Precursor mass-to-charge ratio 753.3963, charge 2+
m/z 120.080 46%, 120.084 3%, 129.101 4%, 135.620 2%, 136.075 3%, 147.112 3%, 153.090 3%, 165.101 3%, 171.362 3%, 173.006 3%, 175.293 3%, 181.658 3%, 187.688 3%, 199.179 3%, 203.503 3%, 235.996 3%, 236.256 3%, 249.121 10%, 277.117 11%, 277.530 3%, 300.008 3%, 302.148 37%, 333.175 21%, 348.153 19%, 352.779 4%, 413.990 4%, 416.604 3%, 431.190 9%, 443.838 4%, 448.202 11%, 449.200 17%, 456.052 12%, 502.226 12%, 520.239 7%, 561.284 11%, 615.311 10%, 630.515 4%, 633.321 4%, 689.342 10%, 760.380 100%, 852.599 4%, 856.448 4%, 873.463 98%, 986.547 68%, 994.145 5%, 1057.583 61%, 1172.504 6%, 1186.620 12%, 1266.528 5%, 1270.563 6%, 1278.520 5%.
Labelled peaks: 147.112 y1, 333.175 y3, 448.202 y4, 561.284 y5, 689.342 y6, 760.380 y7, 873.463 y8, 986.547 y9, 1057.583 y10, 1186.620 y11, 449.200 b4, 520.239 b5, 633.321 b6, 129.101 y1-H2O, 302.148 b3-H2O, 431.190 b4-H2O, 502.226 b5-H2O, 615.311 b6-H2O, 249.121 internal TF, 277.117 internal FE, 348.153 internal FEA, 120.080 Imm-F
Peptide matches:
1. ATFEALIAQLDGEK: very high, 99%
Molecular formula: C67H108N16O23
Intensity explained: 84%
Cleavages seen: 10 of 13
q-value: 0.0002
Neutral mass: 1504.778 Da
Residues the ladder does not order: A1-F3, G12-E13

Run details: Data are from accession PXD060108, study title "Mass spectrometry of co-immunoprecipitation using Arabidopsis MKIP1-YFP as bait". Material from Arabidopsis thaliana was analysed. Soluble leaf proteins immunoprecipitated with anti-YFP µMACS beads; TCA precipitation, microwave trypsin digestion, optional Phoenix cleanup; nanoAcquity C18 90-min gradient, Q Exactive DDA top12 HCD; MaxQuant. Recorded for this sample: strain: Col-0; extract: anti-YFP co-immunoprecipitate. Digestion: trypsin. The mass spectrometer used for acquisition was Q Exactive. These are deconvoluted peaks, so an ion of higher charge, the precursor included, can appear at its 1+ m/z.